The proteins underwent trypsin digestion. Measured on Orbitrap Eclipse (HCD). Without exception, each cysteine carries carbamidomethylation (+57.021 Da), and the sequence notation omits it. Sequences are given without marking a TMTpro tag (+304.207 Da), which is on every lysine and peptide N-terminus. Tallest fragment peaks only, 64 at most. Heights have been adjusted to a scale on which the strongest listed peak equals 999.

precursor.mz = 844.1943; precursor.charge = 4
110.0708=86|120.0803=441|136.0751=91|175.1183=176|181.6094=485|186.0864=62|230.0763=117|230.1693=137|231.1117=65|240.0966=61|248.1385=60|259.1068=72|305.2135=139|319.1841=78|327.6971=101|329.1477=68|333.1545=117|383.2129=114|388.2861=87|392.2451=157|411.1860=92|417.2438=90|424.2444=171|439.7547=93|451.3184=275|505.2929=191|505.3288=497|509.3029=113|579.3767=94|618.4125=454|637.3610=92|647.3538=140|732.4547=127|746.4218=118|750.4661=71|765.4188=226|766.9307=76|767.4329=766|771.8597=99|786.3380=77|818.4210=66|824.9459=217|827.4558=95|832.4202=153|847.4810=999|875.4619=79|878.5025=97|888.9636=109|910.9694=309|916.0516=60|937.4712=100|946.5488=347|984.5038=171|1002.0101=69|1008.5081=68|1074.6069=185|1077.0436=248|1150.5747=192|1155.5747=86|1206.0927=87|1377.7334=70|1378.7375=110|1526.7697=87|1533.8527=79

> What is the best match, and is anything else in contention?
{"SLLNDVQFGQFGDDPKEEVMVLER": 0.99}

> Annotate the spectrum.
175.1183 y1, 417.2438 y3, 647.3538 y5, 746.4218 y6, 875.4619 y7, 1533.8527 y10, 767.4329 y10²⁺, 824.9459 y11²⁺, 910.9694 y13²⁺, 984.5038 y14²⁺, 1077.0436 y16²⁺, 1150.5747 y17²⁺, 392.2451 b1, 505.3288 b2, 618.4125 b3, 732.4547 b4, 847.4810 b5, 946.5488 b6, 1074.6069 b7, 1206.0927 y18-NH3²⁺, 186.0864 internal GQ, 230.0763 internal ND, 333.1545 internal QFG, 120.0803 immonium F, 305.2135 cleaved tag

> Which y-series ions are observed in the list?
y1, y3, y5, y6, y7, y10, y11, y13, y14, y16 and y17.

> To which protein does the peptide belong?
Cyclin-K (CCNK, O75909), residues 122 to 145.

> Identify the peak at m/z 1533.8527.
The identity of the m/z 1533.8527 peak is y10: the last 10 residues (PKEEVMVLER), charge 1+.

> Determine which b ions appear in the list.
b1, b2, b3, b4, b5, b6 and b7.